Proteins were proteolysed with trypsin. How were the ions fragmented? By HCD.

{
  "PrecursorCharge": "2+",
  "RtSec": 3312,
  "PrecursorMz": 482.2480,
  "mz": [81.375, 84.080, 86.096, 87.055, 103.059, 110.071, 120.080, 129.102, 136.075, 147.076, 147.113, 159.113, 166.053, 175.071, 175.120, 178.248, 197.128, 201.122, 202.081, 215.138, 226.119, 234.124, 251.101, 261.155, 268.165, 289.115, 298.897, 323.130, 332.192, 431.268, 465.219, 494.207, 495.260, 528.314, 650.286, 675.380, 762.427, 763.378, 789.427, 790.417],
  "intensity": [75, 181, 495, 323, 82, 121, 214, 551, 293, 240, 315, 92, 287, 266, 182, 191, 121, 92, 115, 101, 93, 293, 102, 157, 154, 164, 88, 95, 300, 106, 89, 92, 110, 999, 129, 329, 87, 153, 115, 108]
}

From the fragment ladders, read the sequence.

Converting the precursor at m/z 482.2480 (2+) to neutral mass gives 962.481 Da.

Reading the y ions from the C-terminus, with water plus a proton (19.018) as the start:
y1 147.113: +128.095 = K
y2 261.155: +114.042 = N
y3 332.192: +71.037 = A
y5 528.314: +196.122 = a gap (could be P + V, in either order)
y6 675.380: +147.066 = F
y7 789.427: +114.047 = N
Last y ion to MH+: 174.06 = a gap (could be A + C, or S + S, in either order)

The b ions, taken from the N-terminus, build up from a proton (1.007):
b2 175.071: +174.064 = a gap (could be A + C, or S + S, in either order)
b3 289.115: +114.044 = N

The steps fix <174.064>NF<196.122>ANK, where a mass stands for residues that they leave open.

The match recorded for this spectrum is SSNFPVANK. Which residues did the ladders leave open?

174.064: SS, 174.064 by calculation
196.122: PV, 196.121 by calculation
Its calculated mass is 962.482 Da, and the precursor gives 962.481.

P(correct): 0.99
Peak labels:
147.113 → y1
261.155 → y2
332.192 → y3
528.314 → y5
675.380 → y6
789.427 → y7
175.071 → b2
289.115 → b3
129.102 → y1-H2O
147.076 → a2
268.165 → internal PVA
84.080 → Imm-K-NH3
87.055 → Imm-N
120.080 → Imm-F